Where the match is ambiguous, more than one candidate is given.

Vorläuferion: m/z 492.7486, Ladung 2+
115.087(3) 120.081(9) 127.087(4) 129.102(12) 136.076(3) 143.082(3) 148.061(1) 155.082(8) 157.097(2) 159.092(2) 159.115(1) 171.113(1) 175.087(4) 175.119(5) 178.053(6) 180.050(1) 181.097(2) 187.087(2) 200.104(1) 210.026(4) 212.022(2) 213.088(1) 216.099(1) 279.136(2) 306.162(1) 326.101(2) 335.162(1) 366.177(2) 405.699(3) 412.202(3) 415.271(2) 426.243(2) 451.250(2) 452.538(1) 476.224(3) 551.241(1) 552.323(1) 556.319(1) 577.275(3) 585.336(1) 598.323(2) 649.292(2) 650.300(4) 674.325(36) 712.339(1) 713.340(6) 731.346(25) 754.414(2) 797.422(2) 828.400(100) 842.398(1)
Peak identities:
175.119 y1 +R
476.224 y3 +WD
577.275 y4 +T
674.325 y5 +P
731.346 y6 +G
366.177 y6(2+)
828.400 y7 +P
157.097 b2 +GV
713.340 y6-H2O
405.699 y7-H2O(2+)
129.102 a2
127.087 int(PG-CO)
155.082 int(PG)
159.092 immonium W
Likeliest peptide: GVPGPTWDR
Confidence in the match: 99%
Mods: none
Formula: C44H65N13O13
Calculated mass: 983.4825 Da
Mass error: +0.2 ppm
Explained intensity: 72%
Protein: ATP-dependent RNA helicase A (DHX9, Q08211)
Location: 133-141
Organism: Homo sapiens
Stretches of unproven order: G1-V2, W7-D8

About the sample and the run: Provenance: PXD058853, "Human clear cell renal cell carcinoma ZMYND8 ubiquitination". The sample material stems from Homo sapiens. Experimental condition: strain: HEK293T; material: cell lysate immunoprecipitate; genotype: overexpression of tagged ZMYND8, ubiquitin and SPOP. Protease used: trypsin. Instrument = LTQ Orbitrap Elite. Fragments with a clear isotope pattern were recalculated as singly charged ions.